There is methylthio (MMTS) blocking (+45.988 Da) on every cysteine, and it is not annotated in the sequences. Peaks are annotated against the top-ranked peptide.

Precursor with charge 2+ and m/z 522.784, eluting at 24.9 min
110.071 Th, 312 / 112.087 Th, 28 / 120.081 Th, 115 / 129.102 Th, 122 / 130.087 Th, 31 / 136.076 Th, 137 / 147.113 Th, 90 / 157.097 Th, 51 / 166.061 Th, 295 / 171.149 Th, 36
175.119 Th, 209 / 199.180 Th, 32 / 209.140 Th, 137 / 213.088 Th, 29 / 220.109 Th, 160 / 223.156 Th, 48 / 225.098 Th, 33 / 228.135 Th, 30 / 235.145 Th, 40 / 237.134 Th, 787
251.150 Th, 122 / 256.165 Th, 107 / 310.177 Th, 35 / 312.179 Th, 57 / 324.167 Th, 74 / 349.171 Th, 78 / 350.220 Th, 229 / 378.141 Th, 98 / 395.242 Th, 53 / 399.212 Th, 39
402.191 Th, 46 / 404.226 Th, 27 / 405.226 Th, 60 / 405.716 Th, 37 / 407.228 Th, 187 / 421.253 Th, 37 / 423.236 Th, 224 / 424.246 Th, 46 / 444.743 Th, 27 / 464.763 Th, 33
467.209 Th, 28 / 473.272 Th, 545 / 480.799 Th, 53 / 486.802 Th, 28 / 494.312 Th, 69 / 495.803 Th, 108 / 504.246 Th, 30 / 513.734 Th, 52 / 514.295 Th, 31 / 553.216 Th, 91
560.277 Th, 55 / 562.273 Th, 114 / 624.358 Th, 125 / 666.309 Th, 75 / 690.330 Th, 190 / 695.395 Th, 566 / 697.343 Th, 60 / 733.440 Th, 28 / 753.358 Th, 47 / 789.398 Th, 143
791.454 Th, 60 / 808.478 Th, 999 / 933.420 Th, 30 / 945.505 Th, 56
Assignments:
110.071  imm(H)
112.087  imm(R-NH3)
129.102  a2
136.076  imm(Y)
157.097  b2
175.119  y1
256.165  b3
312.179  y2
399.212  y3
444.743  y7++
562.273  y4
690.330  y5
789.398  y6
945.505  y8
Top hit: VGVVQYSHR (confidence 0.99)
Bonds covered: 8 of 8; From protein: Collagen alpha-5(VI) chain (Col6a5, A0A0G2JTX7); Residues: 507-515; Species: Rattus norvegicus; Neutral mass: 1043.553 Da
Looks chimeric with: VHLAQALHR/2 at m/z 522.81, with b2 237.134, b3 350.220, b4 421.253, y5 624.358, y6 695.395, b7 733.440, y7 808.478

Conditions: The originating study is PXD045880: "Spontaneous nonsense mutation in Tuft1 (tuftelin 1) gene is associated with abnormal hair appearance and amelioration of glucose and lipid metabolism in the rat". The origin of the sample is Rattus norvegicus. The study asks how a spontaneous nonsense mutation in the Tuft1 gene, found in the BXH6 recombinant inbred rat strain, affects glucose and lipid metabolism. Liver proteomes of four wild-type and four Tuft1 mutant BXH6 rats were compared by label-free DDA proteomics. Recorded for this sample: strain: BXH6 recombinant inbred; material: liver; genotype: wild type. The protease here was trypsin. Spectra were acquired by HCD fragmentation; the instrument was Orbitrap Exploris 480.